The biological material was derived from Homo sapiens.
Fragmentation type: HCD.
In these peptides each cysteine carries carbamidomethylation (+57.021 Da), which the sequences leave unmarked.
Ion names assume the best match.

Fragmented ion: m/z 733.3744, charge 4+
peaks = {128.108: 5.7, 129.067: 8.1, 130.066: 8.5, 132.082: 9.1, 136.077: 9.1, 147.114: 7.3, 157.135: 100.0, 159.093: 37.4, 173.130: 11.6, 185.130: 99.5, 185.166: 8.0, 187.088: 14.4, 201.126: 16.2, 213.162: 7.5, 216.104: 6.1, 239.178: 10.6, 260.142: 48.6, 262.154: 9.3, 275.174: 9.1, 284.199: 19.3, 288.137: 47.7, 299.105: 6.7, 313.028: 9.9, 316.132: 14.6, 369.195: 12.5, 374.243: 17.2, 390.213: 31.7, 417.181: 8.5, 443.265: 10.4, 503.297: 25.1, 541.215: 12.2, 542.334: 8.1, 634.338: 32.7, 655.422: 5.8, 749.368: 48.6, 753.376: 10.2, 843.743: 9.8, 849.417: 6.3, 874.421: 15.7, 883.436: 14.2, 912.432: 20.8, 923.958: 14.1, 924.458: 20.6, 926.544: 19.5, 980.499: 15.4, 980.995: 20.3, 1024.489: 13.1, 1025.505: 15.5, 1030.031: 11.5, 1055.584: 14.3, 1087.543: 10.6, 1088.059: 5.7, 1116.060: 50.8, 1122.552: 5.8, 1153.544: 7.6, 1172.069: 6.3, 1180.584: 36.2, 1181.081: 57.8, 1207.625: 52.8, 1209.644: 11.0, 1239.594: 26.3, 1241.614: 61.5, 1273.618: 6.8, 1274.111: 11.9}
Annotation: [(157.135, "a2+"), (159.093, "imm(W)"), (185.130, "b2+"), (275.174, "y2+"), (284.199, "b3+"), (849.417, "y21+++"), (874.421, "y14++"), (923.958, "y15++"), (924.458, "y15++ M+1"), (980.499, "y16++"), (980.995, "y16++ M+1"), (1030.031, "y17++"), (1087.543, "y18++"), (1116.060, "y19++"), (1172.069, "y20-NH3++"), (1180.584, "y20++"), (1181.081, "y20++ M+1"), (1273.618, "y21++"), (1274.111, "y21++ M+1")]
Candidate peptides:
1. ALVTWEGDVLVCVQ[Deamidated]KGEKENRGWKQ	40%
2. ALVTWEGDVLVCVQKGEKEN[Deamidated]RGWKQ	35%
3. ALVTWEGDVLVCVQKGEKENRGWKQ[Deamidated]	15%
These differ only in where the modification sits.
Source protein: Retinol-binding protein 2 (RBP2, P50120)
Protein positions: 85-109
Species: Homo sapiens
Neutral mass: 2929.468 Da